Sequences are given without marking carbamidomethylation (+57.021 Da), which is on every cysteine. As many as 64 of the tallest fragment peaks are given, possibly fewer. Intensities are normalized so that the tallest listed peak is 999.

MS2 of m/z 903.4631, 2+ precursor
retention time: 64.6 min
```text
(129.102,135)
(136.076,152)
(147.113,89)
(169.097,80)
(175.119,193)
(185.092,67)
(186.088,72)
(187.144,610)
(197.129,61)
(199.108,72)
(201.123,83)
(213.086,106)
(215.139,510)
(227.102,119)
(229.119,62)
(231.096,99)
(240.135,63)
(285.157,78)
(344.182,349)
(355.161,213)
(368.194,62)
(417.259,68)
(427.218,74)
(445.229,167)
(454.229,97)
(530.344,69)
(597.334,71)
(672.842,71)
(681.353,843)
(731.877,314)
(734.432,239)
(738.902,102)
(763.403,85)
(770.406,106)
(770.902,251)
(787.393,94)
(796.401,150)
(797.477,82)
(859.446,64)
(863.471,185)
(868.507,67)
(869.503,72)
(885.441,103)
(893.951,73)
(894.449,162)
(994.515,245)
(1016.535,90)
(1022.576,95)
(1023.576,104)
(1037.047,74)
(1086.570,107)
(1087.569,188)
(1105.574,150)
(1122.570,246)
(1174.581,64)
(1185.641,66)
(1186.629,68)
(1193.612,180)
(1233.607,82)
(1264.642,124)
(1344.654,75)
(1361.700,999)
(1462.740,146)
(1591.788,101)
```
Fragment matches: {"y1": 147.113, "y3": 417.259, "y4": 530.344, "y6": 734.432, "y7": 863.471, "y8": 994.515, "y9": 1122.570, "y10": 1193.612, "y11": 1264.642, "y12": 1361.700, "y12^2+": 681.353, "y13": 1462.740, "y13^2+": 731.877, "y14": 1591.788, "y14^2+": 796.401, "b2": 215.139, "b3": 344.182, "b4": 445.229, "y1-H2O": 129.102, "y12-NH3^2+": 672.842, "y14-H2O^2+": 787.393, "b2-H2O": 197.129, "b4-H2O": 427.218, "a2": 187.144, "int. PA": 169.097, "int. TP": 199.108, "int. ET-H2O": 213.086, "int. ET": 231.096, "int. PAA": 240.135, "int. PAAQ": 368.194}
Candidate: TLETPAAQMEGFLNRK, probability 0.99
Calculated mass: 1804.9142 Da
Mass error: -1.4 ppm
Explained intensity: 65%
Bonds covered: 12 of 15
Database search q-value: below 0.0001
Protein's organism: Mus musculus
Neutral mass: 1804.912 Da
Residues the ladder does not order: T1-L2, G11-F12, N14-R15

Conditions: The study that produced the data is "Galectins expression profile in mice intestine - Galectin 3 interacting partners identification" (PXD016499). Sample from Mus musculus. Sample conditions: strain: C57BL/6; material: jejunum enterocytes. Protease: trypsin. Fragment ions were generated by HCD.